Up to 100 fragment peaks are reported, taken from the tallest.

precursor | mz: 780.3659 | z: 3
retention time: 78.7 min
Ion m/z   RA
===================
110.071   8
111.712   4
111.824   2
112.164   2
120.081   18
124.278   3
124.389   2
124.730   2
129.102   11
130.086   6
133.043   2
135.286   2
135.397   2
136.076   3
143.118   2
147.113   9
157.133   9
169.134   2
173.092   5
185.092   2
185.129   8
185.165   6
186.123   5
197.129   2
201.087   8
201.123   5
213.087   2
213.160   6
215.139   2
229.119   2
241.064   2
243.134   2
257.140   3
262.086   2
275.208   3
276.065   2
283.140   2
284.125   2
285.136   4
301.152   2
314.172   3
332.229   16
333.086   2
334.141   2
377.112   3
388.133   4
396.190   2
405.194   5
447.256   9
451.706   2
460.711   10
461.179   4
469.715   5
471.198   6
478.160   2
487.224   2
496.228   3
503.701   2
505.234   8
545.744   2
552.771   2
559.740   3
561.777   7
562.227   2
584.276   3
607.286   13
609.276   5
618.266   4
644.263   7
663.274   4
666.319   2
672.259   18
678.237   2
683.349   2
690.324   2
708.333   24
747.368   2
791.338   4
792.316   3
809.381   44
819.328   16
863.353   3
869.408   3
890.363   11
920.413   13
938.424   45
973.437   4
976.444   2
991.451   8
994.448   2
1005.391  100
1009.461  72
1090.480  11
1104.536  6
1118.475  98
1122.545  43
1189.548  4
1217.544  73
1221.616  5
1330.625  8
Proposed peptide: C(+39.99)PFFHFADIVLAETTC(+57.02)DGKK (0.75)
Precursor neutral mass: 2338.076 Da
Interpreted peaks: 110.071 (Imm-H); 120.081 (Imm-F); 129.102 (y1-H2O); 130.086 (y1-NH3); 133.043 (Imm-C(cam)); 147.113 (y1); 157.133 (internal-LA-CO); 173.092 (internal-AE-CO); 185.129 (internal-LA); 185.165 (internal-IV-CO); 186.123 (internal-GK); 201.087 (internal-AE); 201.123 (internal-DI-CO); 213.160 (internal-IV); 229.119 (internal-DI); 241.064 (b2); 257.140 (internal-FH-CO); 262.086 (internal-TC(+57.02)); 275.208 (y2); 276.065 (internal-C(+57.02)D); 285.136 (internal-FH); 301.152 (internal-DGK); 314.172 (internal-LAE); 332.229 (y3); 333.086 (internal-C(+57.02)DG); 334.141 (internal-FAD); 377.112 (internal-TC(+57.02)D); 388.133 (b3); 396.190 (y7-H2O 2+); 405.194 (y7 2+); 447.256 (y4); 460.711 (y8-H2O 2+); 461.179 (internal-C(+57.02)DGK); 469.715 (y8 2+); 471.198 (internal-HFAD); 478.160 (internal-TTC(+57.02)D); 496.228 (y9-H2O 2+); 505.234 (y9 2+); 552.771 (y10-H2O 2+); 559.740 (b9 2+); 561.777 (y10 2+); 607.286 (y5); 609.276 (b10 2+); 644.263 (a5); 672.259 (b5); 690.324 (y6-H2O); 708.333 (y6); 791.338 (a6); 809.381 (y7); 819.328 (b6); 890.363 (b7); 920.413 (y8-H2O); 938.424 (y8); 991.451 (y9-H2O); 1005.391 (b8); 1009.461 (y9); 1090.480 (a9); 1104.536 (y10-H2O); 1118.475 (b9); 1122.545 (y10); 1189.548 (a10); 1217.544 (b10); 1221.616 (y11); 1330.625 (b11)

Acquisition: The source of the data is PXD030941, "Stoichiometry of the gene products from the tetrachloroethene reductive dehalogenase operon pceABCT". The sample derives from Dehalobacter restrictus. Proteins were subjected to digestion with trypsin. Fragmentation by HCD; spectra measured on Orbitrap Exploris 480.